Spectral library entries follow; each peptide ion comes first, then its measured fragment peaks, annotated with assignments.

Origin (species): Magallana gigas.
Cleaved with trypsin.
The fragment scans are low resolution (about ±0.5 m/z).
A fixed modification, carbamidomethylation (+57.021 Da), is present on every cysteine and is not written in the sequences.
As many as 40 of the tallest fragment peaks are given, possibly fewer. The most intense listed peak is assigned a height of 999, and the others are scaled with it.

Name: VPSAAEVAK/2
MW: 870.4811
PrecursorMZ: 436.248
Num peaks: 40
169.22 27 a2
197.13 76 b2
207.16 24
235.21 17
244.24 18
329.35 43
338.36 23
386.92 999 y8(2+)
387.84 22
392.65 15
412.07 14
414.58 24
418.39 39
419.38 30
421.61 18
424.41 40
427.12 268 p-18(2+)
427.86 181
429.71 42
430.45 24
489.47 36
517.31 41 y5
535.83 255
536.76 27
537.39 25 b6-18
545.69 40
559.47 14
581.30 19
586.38 14
588.33 28 y6
589.38 19
628.30 37
629.28 14
657.38 44 y7-18
658.35 15
672.39 43
675.37 211 y7
676.37 66 y7 iso1
772.44 63 y8
773.41 25 y8 iso1
Chance of being right: 99%

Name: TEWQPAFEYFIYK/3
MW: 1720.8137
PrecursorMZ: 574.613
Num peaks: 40
310.26 147 y2
315.22 143
321.77 328 b5(2+)
357.31 935 b6(2+)
416.99 112 b3
430.81 250 b7(2+)
445.20 159
488.85 96
495.37 151 b8(2+)
505.40 891 y7(2+)
522.31 112
535.39 112
545.17 831 b4
546.20 232 b4 iso1
556.26 99
557.21 244
558.18 88
562.30 189
563.13 132
565.91 188
589.45 517 y9(2+)
626.42 108
642.24 286 b5
674.96 167
695.01 103
706.95 179 b11(2+)
713.32 709 b6
714.33 190 b6 iso1
733.33 496 y5
734.37 163 y5 iso1
746.58 314 y11(2+)
747.51 195
782.84 132
788.49 118 b12(2+)
860.31 104 b7
862.37 401 y6
863.42 182 y6 iso1
877.42 142
1009.44 999 y7
1010.43 515 y7 iso1
Chance of being right: 99%